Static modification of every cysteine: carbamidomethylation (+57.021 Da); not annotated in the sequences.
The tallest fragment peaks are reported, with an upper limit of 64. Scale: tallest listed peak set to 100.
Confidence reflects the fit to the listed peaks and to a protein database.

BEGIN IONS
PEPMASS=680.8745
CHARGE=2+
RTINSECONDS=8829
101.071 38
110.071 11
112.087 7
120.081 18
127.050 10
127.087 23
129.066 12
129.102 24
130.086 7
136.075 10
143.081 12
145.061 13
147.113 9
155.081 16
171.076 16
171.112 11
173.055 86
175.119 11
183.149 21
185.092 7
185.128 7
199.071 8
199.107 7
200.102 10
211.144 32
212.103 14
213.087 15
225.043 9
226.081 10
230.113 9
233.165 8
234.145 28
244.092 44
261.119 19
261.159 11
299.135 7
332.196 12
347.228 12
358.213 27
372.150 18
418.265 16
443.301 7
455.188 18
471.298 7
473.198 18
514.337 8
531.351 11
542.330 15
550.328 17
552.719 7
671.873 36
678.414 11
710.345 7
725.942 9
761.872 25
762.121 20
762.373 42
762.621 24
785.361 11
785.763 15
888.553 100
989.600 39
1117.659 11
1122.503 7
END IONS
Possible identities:
  DGAQTPLFLALSK (0.99)
PTMs: none; Monoisotopic mass: 1359.7398 Da; Error: -3.9 ppm; Backbone bonds with an ion: 10 of 12; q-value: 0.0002; Taxon: Brugia malayi; Observed mass: 1359.734 Da
Fragment matches: {"Imm-Q": 101.071, "Imm-F": 120.081, "internal-GA": 129.066, "y1-H2O": 129.102, "y1-NH3": 130.086, "a2": 145.061, "y1": 147.113, "internal-TP-CO": 171.112, "b2": 173.055, "internal-PL-CO": 183.149, "internal-LA": 185.128, "internal-TP": 199.107, "internal-AQ": 200.102, "internal-PL": 211.144, "internal-QT-H2O": 212.103, "b3-H2O": 226.081, "internal-QT": 230.113, "internal-LF-CO": 233.165, "y2": 234.145, "b3": 244.092, "internal-LF": 261.159, "internal-FLA": 332.196, "y3": 347.228, "internal-PLF": 358.213, "b4": 372.150, "y4": 418.265, "b5-H2O": 455.188, "internal-PLFL": 471.298, "b5": 473.198, "y5": 531.351, "internal-PLFLA": 542.330, "y10-H2O^2+": 550.328, "precursor-H2O^2+": 671.873, "y6": 678.414, "y8": 888.553, "y9": 989.600, "y10": 1117.659}

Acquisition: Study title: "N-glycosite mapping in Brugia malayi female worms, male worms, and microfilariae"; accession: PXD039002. Source species: Brugia malayi. Worm lysis in SDS/DTT, FASP trypsin digestion, optional Fbs1-GYR N-glycopeptide enrichment, PNGase F deglycosylation in 18O water; nanoLC C18 (Aurora 25 cm) 180 min gradient, Q Exactive, top-10 stepped-energy HCD, technical triplicates. Experimental condition: material: whole worms; time: adult male; treatment: PNGase F deglycosylation in 18O water; extract: total tryptic peptides (no enrichment). Proteolytic enzyme: trypsin. Acquired on Q Exactive.